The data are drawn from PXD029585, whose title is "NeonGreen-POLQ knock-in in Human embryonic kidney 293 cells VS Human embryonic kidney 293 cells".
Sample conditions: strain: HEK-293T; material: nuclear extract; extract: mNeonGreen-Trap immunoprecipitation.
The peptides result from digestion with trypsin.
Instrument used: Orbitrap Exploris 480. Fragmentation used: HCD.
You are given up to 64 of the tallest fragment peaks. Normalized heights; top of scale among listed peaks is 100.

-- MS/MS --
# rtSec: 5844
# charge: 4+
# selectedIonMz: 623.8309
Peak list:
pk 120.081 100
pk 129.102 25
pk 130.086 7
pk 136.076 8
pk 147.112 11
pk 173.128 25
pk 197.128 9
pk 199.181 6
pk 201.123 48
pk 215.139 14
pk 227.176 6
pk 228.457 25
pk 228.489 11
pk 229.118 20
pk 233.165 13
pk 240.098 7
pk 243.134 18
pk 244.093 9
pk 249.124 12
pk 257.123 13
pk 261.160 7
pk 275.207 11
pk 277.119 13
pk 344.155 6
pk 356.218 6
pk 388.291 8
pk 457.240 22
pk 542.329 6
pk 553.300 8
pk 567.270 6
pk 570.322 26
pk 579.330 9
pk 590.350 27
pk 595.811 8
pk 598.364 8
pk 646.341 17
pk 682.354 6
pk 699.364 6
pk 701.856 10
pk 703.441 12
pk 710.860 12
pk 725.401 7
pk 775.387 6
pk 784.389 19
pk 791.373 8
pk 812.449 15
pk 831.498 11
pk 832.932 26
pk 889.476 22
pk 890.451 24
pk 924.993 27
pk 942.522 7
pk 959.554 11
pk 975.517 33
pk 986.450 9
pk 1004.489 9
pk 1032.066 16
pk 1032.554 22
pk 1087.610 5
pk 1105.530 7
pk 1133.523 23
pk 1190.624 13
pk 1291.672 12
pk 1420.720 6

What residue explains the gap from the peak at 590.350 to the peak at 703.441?
Subtraction gives 113.091, which matches the residue mass of leucine or isoleucine (L/I) (113.084).

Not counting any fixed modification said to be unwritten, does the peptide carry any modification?
No, nothing to report.

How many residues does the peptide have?
A total of 21 residues.

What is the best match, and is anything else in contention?
LSQQILELFETCQQQISDLKK
Estimated confidence: 99%
Other candidates: none

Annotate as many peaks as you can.
147.11 y1 | 275.21 y2 | 388.29 y3 | 590.35 y5 | 703.44 y6 | 831.50 y7 | 959.55 y8 | 1087.61 y9 | 1190.62 y10 | 595.81 y10++ | 1291.67 y11 | 646.34 y11++ | 1420.72 y12 | 710.86 y12++ | 784.39 y13++ | 201.12 b2 | 457.24 b4 | 570.32 b5 | 812.45 b7 | 129.10 y1-H2O | 130.09 y1-NH3 | 942.52 y8-NH3 | 701.86 y12-H2O++ | 775.39 y13-H2O++ | 553.30 b5-NH3 | 173.13 a2 | 542.33 a5 | 199.18 internal IL-CO | 215.14 internal LE-CO | 227.18 internal IL | 229.12 internal DL | 233.17 internal LF-CO | 243.13 internal LE | 249.12 internal FE-CO | 257.12 internal QQ | 261.16 internal LF | 277.12 internal FE | 344.16 internal SQQ | 356.22 internal ILE | 120.08 imm(F)

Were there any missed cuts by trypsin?
Cleavage did not occur after K20; the total is 1.

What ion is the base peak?
That peak, m/z 120.081, is imm(F): the immonium ion of phenylalanine.

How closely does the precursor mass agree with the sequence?
From the calculated m/z, 623.8321, an error of -1.9 ppm follows.